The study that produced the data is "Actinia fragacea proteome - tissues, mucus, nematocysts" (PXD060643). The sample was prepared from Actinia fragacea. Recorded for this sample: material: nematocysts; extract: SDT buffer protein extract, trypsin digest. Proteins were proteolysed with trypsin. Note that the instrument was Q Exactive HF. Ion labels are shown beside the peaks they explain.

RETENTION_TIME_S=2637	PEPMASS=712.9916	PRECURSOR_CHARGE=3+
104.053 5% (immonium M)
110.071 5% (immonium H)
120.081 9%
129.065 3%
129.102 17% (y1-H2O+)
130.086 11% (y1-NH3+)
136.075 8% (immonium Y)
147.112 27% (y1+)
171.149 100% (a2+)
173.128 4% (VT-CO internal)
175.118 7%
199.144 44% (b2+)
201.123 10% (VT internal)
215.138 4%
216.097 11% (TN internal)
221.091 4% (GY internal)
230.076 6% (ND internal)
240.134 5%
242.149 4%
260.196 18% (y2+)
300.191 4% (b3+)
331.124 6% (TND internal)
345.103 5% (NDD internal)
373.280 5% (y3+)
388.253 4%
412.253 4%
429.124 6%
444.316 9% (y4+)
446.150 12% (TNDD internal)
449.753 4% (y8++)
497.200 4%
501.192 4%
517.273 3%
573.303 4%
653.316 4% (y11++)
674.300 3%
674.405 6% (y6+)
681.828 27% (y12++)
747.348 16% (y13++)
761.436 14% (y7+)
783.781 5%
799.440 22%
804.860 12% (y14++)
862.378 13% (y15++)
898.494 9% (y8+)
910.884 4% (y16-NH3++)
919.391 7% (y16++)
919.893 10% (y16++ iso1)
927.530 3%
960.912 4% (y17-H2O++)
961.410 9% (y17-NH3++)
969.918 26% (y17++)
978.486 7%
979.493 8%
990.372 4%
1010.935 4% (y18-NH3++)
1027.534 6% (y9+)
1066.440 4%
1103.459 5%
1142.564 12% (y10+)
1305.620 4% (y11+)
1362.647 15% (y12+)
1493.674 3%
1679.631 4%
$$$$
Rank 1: VVTNDDMGYDEHSTEALIK (probable, 90%)
Error: -7.1 ppm
Explained intensity: 80%
Bond coverage: 16 of 18
Protein match: Spectrin beta chain (LOC116290061, A0A6P8HCV3)
Residues: 804-822
Measured neutral mass: 2135.953 Da
Residues whose order the peaks leave open: T14-E15